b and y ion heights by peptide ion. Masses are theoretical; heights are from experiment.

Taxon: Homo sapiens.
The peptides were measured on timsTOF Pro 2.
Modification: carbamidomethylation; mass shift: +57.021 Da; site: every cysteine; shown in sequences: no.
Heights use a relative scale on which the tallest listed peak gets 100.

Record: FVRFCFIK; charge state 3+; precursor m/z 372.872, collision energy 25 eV
247.144 : 14 = b2
355.676 : 7 = b5++
403.245 : 62 = b3
407.265 : 60 = y3
435.736 : 84 = y6++
485.271 : 100 = y7++
567.296 : 57 = y4
710.344 : 52 = b5
714.364 : 39 = y5
857.413 : 27 = b6

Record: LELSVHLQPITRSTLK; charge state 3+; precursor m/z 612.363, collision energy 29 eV
243.134 : 70 = b2
443.250 : 35 = b4
458.285 : 52 = y8++
460.764 : 38 = b8++
509.290 : 37 = b9++
542.318 : 44 = b5
647.385 : 51 = y11++
679.377 : 52 = b6
696.920 : 36 = y12++
705.425 : 29 = y6
740.436 : 60 = y13++
788.446 : 41 = b14++
792.461 : 49 = b7
796.978 : 100 = y14++
844.988 : 44 = b15++
861.499 : 39 = y15++
915.562 : 21 = y8
1043.621 : 29 = y9
1156.705 : 21 = y10

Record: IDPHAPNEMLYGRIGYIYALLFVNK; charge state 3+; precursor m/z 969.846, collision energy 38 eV
261.156 : 29 = y2
360.224 : 19 = y3
463.230 : 89 = b4
507.293 : 44 = y4
534.267 : 47 = b5
970.988 : 15 = b17++
1139.109 : 43 = y19++
1187.635 : 100 = y20++
1223.154 : 33 = y21++
1281.593 : 4 = b11

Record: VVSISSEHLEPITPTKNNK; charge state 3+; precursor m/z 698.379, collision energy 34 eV
351.201 : 58 = y6++
375.199 : 41 = y3
458.267 : 48 = y8++
503.294 : 47 = y4
506.793 : 59 = y9++
604.341 : 53 = y5
627.856 : 100 = y11++
646.348 : 81 = b12++
696.386 : 55 = y12++
701.394 : 32 = y6
802.442 : 50 = y7
804.423 : 47 = y14++
839.426 : 28 = b8
847.939 : 46 = y15++
904.481 : 80 = y16++
915.526 : 32 = y8
947.997 : 50 = y17++
952.510 : 72 = b9
997.531 : 62 = y18++
1012.579 : 39 = y9
1081.552 : 14 = b10
1141.621 : 41 = y10
1178.605 : 36 = b11

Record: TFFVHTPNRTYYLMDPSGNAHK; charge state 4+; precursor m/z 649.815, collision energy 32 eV
284.172 : 29 = y2
355.209 : 18 = y3
355.683 : 55 = y7++
396.192 : 26 = b3
413.196 : 37 = y8++
469.252 : 51 = y4
478.716 : 43 = y9++
526.273 : 39 = y5
601.309 : 17 = b10++
613.305 : 22 = y6
632.319 : 4 = b5
682.841 : 28 = b11++
710.358 : 100 = y7
733.367 : 40 = b6
764.373 : 30 = b12++
820.915 : 36 = b13++
825.385 : 27 = y8
886.435 : 32 = b14++
943.948 : 34 = b15++
944.462 : 28 = b8
956.425 : 18 = y9
982.968 : 17 = y17++

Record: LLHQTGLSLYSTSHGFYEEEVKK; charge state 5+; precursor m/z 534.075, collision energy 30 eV
364.234 : 62 = b3
593.341 : 100 = b5
607.332 : 75 = b11++
632.361 : 76 = y5
650.362 : 32 = b6
676.828 : 80 = y11++
727.352 : 47 = y12++
761.404 : 60 = y6
763.446 : 47 = b7
770.868 : 14 = y13++
850.478 : 32 = b8
852.399 : 72 = y14++
924.467 : 27 = y7
963.562 : 6 = b9
1071.536 : 33 = y8
1128.557 : 37 = y9
1265.616 : 13 = y10

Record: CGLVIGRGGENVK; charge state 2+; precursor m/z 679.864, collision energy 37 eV
218.059 : 31 = b2
246.181 : 37 = y2
331.143 : 100 = b3
360.224 : 4 = y3
430.212 : 34 = b4
543.296 : 45 = b5
603.310 : 18 = y6
756.419 : 16 = b7
759.411 : 60 = y7
813.440 : 16 = b8
816.432 : 71 = y8
870.461 : 28 = b9
929.516 : 73 = y9
999.504 : 24 = b10
1028.585 : 43 = y10
1113.547 : 65 = b11
1141.669 : 19 = y11
1198.690 : 25 = y12
1212.615 : 39 = b12

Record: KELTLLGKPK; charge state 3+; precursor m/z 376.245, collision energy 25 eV
244.166 : 28 = y2
258.145 : 15 = b2
328.229 : 17 = y6++
371.229 : 25 = b3
429.282 : 100 = y4
472.277 : 21 = b4
499.816 : 22 = y9++
542.366 : 17 = y5
585.361 : 45 = b5
655.450 : 21 = y6
698.445 : 8 = b6
755.466 : 14 = b7
756.498 : 17 = y7
869.582 : 9 = y8
883.561 : 9 = b8